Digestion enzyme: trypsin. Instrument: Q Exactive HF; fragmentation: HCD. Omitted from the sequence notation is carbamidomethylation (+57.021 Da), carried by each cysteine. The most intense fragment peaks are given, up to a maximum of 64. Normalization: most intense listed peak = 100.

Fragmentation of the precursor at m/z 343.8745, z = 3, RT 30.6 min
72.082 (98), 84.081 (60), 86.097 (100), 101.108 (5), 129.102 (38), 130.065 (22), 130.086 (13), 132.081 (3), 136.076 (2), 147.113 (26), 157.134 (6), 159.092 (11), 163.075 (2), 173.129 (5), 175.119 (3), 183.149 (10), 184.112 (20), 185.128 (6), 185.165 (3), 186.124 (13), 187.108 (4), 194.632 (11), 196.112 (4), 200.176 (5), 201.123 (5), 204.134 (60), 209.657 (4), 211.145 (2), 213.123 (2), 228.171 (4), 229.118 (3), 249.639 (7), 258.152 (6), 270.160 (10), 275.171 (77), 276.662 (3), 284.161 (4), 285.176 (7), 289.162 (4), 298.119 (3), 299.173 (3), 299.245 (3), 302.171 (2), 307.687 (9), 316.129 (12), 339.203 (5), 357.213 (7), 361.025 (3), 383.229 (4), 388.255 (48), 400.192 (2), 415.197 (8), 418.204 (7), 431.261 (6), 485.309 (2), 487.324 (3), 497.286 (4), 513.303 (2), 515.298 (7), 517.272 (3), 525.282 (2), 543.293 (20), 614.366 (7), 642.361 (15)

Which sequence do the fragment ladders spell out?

Since the precursor at m/z 343.8745 has charge 3+, its neutral mass is 1028.602 Da.

Reading from the C-terminal end, the y series starts at water plus a proton (19.018):
y1 147.113: +128.095 = K
y2 204.134: +57.021 = G
y3 275.171: +71.037 = A
y4 388.255: +113.084 = L/I
y5 487.324: +99.069 = V
From the final y ion to the whole peptide (MH+): 542.28 = residues left unassigned

Start at 1.007 (a proton) and follow the b series from the N-terminus:
b2 228.171: +227.164 = a gap that fits K + V (order open)
b3 357.213: +129.042 = E
b4 543.293: +186.080 = W
b5 642.361: +99.068 = V

From these steps alone: [227.164]EWVLAGK. Read L as L or I.

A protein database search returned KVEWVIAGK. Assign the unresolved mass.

Gap 227.164 -> KV (227.163)
Peptide mass: 1028.602 Da (calculated).

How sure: 0.99
Matched peaks:
| m/z | ion |
|---|---|
| 147.11 | y1 |
| 204.13 | y2 |
| 275.17 | y3 |
| 388.26 | y4 |
| 194.63 | y4++ |
| 487.32 | y5 |
| 228.17 | b2 |
| 357.21 | b3 |
| 543.29 | b4 |
| 642.36 | b5 |
| 129.10 | y1-H2O |
| 130.09 | y1-NH3 |
| 186.12 | y2-H2O |
| 187.11 | y2-NH3 |
| 211.15 | b2-NH3 |
| 339.20 | b3-H2O |
| 525.28 | b4-H2O |
| 101.11 | a1 |
| 200.18 | a2 |
| 515.30 | a4 |
| 614.37 | a5 |
| 157.13 | IA-CO internal |
| 185.13 | IA internal |
| 201.12 | VE-CO internal |
| 229.12 | VE internal |
| 298.12 | EW-H2O internal |
| 316.13 | EW internal |
| 415.20 | VEW internal |
| 72.08 | immonium V |
| 84.08 | immonium K-NH3 |
| 86.10 | immonium L/I |
| 159.09 | immonium W |